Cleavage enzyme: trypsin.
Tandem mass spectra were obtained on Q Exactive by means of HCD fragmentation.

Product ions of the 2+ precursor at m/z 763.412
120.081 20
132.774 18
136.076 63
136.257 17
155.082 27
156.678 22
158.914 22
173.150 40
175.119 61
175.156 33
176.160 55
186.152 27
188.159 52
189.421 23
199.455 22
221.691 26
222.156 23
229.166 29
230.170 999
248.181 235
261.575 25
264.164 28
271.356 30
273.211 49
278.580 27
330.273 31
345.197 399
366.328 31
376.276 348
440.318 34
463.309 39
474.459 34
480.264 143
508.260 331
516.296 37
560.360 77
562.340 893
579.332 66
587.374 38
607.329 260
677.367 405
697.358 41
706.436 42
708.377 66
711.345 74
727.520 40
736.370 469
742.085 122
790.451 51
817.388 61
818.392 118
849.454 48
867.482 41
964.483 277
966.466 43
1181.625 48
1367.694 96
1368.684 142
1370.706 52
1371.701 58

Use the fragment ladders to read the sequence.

In neutral form, the 2+ precursor at m/z 763.412 has a mass of 1524.809 Da.

y-ion ladder, read starting at the C-terminus, from H2O plus a proton (19.018):
y1 376.276: +357.258 = K(+229.16)
y? 562.340: +186.064 = maybe W, or A + D, or E + G; order not shown
y? 677.367: +115.027 = perhaps D
y? 790.451: +113.084 = L/I
y? 1181.625: +391.174 = a gap, left open
Difference between MH+ and the last y ion: 344.19 = D with the terminal +229.16

Stepping through the b ions from the N-terminus, beginning from a proton (1.007):
b1 345.197: +344.190 = D with the terminal +229.16
b2 508.260: +163.063 = Y
b3 607.329: +99.069 = V
b4 736.370: +129.041 = E
b5 849.454: +113.084 = L/I
b6 964.483: +115.029 = perhaps D
Spacing between the final b ion and MH+ minus water: 543.32 = maybe K(+229.16) + W; order not shown

The steps fix (tmt)-DYVEL(115.029 Da)(186.064 Da)K(tmt), where a mass stands for residues that they leave open. Read L as L or I.

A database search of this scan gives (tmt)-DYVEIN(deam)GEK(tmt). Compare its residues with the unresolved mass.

115.029 Da is N(deam), whose residues add up to 115.027.
186.064 Da is GE, whose residues add up to 186.064.
Whole peptide: calculated 1524.808 Da, measured 1524.809.

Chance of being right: 99%
Fragment annotation: 136.076 = imm(Y), 230.170 = tag ion, 345.197 = b1, 376.276 = y1, 480.264 = a2, 508.260 = b2, 562.340 = y3, 579.332 = a3, 607.329 = b3, 677.367 = y4, 708.377 = a4, 736.370 = b4, 790.451 = y5, 849.454 = b5, 964.483 = b6, 1181.625 = y8